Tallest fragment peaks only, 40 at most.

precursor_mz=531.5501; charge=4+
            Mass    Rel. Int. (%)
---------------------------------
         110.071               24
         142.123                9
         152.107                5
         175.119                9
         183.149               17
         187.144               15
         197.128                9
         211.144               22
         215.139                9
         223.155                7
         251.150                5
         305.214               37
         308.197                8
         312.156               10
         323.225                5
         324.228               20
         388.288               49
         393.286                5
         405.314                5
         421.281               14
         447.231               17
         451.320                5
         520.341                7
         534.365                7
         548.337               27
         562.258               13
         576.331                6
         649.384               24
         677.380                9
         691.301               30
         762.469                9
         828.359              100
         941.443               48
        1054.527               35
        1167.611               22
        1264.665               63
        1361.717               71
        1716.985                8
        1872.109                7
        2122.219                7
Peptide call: LTDK[+304.2071]PPLLIHEDNSAR (confidence 99%)
PTMs: a TMTpro tag on K4; Calculated mass: 2122.1707 Da; Mass error: +0.3 ppm; Share of listed intensity explained: 85%; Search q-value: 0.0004; Observed mass: 2122.171 Da; Stretches of unproven order: L1-T2, D3-K4, N13-A15
Explained peaks: 110.071 immonium H, 175.119 y1+, 183.149 internal-PL-CO, 187.144 a2+, 197.128 b2-H2O+, 211.144 internal-PL, 215.139 b2+, 223.155 internal-IH-CO, 251.150 internal-IH, 305.214 whole tag, 308.197 internal-PPL, 312.156 b3-H2O+, 324.228 internal-PLL, 421.281 internal-PPLL, 447.231 y4+, 520.341 internal-DK[+304.2071]-CO, 534.365 internal-PPLLI, 548.337 internal-DK[+304.2071], 562.258 y5+, 649.384 internal-TDK[+304.2071], 691.301 y6+, 762.469 b4+, 828.359 y7+, 941.443 y8+, 1054.527 y9+, 1167.611 y10+, 1264.665 y11+, 1361.717 y12+

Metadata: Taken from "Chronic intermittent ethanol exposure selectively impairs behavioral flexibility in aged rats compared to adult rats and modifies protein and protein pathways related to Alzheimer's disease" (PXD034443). The biological source of the sample is Rattus norvegicus. Conditions of this sample: material: hippocampus; time: young adult (8 weeks old at start); tmt mix: ethanol gavage and water gavage rats; fraction: 22. Digestion was done with trypsin. Measurements were performed with Q Exactive HF as the instrument.